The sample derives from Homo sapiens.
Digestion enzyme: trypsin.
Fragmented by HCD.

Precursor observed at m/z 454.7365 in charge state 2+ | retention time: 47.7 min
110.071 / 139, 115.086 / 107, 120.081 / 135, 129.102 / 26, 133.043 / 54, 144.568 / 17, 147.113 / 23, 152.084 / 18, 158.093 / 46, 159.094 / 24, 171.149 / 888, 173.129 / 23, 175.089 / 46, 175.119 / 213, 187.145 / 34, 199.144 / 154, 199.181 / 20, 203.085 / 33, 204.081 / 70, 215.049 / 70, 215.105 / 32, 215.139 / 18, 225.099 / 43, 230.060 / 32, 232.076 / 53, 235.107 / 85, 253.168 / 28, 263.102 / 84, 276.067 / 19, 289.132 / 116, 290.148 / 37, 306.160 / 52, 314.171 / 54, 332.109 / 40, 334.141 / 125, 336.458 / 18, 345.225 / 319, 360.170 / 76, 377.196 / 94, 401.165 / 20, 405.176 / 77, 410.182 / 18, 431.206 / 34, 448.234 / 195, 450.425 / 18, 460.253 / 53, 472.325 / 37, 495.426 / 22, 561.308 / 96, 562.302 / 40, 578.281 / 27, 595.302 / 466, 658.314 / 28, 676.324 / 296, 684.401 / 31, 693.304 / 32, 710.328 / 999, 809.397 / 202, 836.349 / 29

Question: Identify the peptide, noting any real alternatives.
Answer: VVDFAAMR
Confidence: very high
Close rivals: n/a

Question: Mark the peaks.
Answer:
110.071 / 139 unknown, 115.086 / 107 unknown, 120.081 / 135 F immonium, 129.102 / 26 unknown, 133.043 / 54 unknown, 144.568 / 17 unknown, 147.113 / 23 unknown, 152.084 / 18 unknown, 158.093 / 46 y1-NH3+, 159.094 / 24 unknown, 171.149 / 888 a2+, 173.129 / 23 unknown, 175.089 / 46 AM-CO internal, 175.119 / 213 y1+, 187.145 / 34 unknown, 199.144 / 154 b2+, 199.181 / 20 unknown, 203.085 / 33 AM internal, 204.081 / 70 unknown, 215.049 / 70 unknown, 215.105 / 32 VD internal, 215.139 / 18 unknown, 225.099 / 43 unknown, 230.060 / 32 unknown, 232.076 / 53 unknown, 235.107 / 85 DF-CO internal, 253.168 / 28 unknown, 263.102 / 84 DF internal, 276.067 / 19 unknown, 289.132 / 116 y2-NH3+, 290.148 / 37 FAA internal, 306.160 / 52 y2+, 314.171 / 54 b3+, 332.109 / 40 unknown, 334.141 / 125 DFA internal, 336.458 / 18 unknown, 345.225 / 319 unknown, 360.170 / 76 y3-NH3+, 377.196 / 94 y3+, 401.165 / 20 unknown, 405.176 / 77 DFAA internal, 410.182 / 18 unknown, 431.206 / 34 y4-NH3+, 448.234 / 195 y4+, 450.425 / 18 unknown, 460.253 / 53 unknown, 472.325 / 37 unknown, 495.426 / 22 unknown, 561.308 / 96 unknown, 562.302 / 40 unknown, 578.281 / 27 y5-NH3+, 595.302 / 466 y5+, 658.314 / 28 unknown, 676.324 / 296 unknown, 684.401 / 31 unknown, 693.304 / 32 y6-NH3+, 710.328 / 999 y6+, 809.397 / 202 y7+, 836.349 / 29 unknown

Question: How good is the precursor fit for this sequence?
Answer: Theoretical m/z = 454.7366, thus error = -0.1 ppm.

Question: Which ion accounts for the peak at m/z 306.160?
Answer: The peak at m/z 306.160 comes from y2+, that is, the last 2 residues (MR), charge 1+.